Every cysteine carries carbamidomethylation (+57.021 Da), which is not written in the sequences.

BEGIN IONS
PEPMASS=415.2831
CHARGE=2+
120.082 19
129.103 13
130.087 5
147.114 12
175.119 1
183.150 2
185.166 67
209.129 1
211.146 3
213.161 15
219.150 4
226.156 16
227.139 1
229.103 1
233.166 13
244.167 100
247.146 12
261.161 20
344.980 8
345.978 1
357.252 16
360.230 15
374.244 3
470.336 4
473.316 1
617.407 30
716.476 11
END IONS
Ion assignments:
120.082: imm. F
129.103: y1-H2O
130.087: y1-NH3
147.114: y1
183.150: int. LP-CO
185.166: a2
211.146: int. LP
213.161: b2
219.150: int. VF-CO
226.156: y2-H2O
227.139: y2-NH3
233.166: int. FL-CO
244.167: y2
247.146: int. VF
261.161: int. FL
357.252: y3
360.230: b3
374.244: int. FLL
470.336: y4
473.316: b4
617.407: y5
716.476: y6
Match: IVFLLPK
Match confidence: 90%
Runners-up: LVFLIPK (10%)
PTMs: none
Calculated monoisotopic mass: 828.5473 Da
Share of listed intensity explained: 97%
Residues whose order the peaks leave open: none

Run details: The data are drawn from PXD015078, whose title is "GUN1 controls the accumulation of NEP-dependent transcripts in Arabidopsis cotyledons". The sample is from Arabidopsis thaliana. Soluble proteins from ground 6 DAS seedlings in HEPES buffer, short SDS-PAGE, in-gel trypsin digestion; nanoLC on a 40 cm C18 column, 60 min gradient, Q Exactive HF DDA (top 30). The digestion used trypsin.